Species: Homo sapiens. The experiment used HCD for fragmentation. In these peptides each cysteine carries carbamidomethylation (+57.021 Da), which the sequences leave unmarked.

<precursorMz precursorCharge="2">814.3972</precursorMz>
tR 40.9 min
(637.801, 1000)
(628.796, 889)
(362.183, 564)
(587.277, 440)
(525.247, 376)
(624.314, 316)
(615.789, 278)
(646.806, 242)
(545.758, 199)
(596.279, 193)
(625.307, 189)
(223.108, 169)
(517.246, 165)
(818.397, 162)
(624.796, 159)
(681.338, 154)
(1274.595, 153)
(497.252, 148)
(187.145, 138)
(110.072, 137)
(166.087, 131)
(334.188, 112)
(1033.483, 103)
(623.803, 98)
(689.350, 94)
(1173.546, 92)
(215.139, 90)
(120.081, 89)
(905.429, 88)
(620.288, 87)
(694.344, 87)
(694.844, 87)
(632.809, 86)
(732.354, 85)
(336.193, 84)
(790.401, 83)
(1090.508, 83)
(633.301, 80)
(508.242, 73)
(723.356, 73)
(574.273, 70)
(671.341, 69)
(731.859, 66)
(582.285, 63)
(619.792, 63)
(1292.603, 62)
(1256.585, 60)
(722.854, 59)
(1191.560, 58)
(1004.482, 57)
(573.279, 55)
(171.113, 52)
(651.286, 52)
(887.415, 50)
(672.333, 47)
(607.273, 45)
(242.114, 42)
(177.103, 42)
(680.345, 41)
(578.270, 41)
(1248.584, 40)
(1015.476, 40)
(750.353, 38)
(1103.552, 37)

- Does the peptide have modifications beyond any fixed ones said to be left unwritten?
  Yes: cyclisation to pyroglutamate on the N-terminus.

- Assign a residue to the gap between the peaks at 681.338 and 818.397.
  Between the peaks lies a gap of 137.059, matching histidine (H), for which the residue mass is 137.059.

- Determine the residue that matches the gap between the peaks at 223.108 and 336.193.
  Subtraction gives 113.085, which matches the residue mass of leucine or isoleucine (L/I) (113.084).

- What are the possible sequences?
  (-17.03)-QLHYVGHSQGTTIGF (0.99)

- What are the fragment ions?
  y1 +F 166.087 | y2 +G 223.108 | y3 +I 336.193 | y10 1004.482 | y11 +V 1103.552 | b3 +(-17.03)-QLH 362.183 | b4 +Y 525.247 | b5 +V 624.314 | b6 +G 681.338 | b7 +H 818.397 | b8 +S 905.429 | b9 +Q 1033.483 | b9^2 517.246 | b10 +G 1090.508 | b10^2 545.758 | b11 +T 1191.560 | b11^2 596.279 | b12 +T 1292.603 | b12^2 646.806 | b14^2 +IG 731.859 | b8-H2O 887.415 | b9-H2O 1015.476 | b9-H2O^2 508.242 | b11-H2O 1173.546 | b11-H2O^2 587.277 | b12-H2O 1274.595 | b12-H2O^2 637.801 | b13-H2O^2 694.344 | b14-H2O^2 722.854 | a3 334.188 | a4 497.252 | a7 790.401 | IG internal 171.113 | TI-CO internal 187.145 | TI internal 215.139 | immonium H 110.072 | immonium F 120.081 | b13-H2O^2+i 694.844 | b14-H2O^2+i 723.356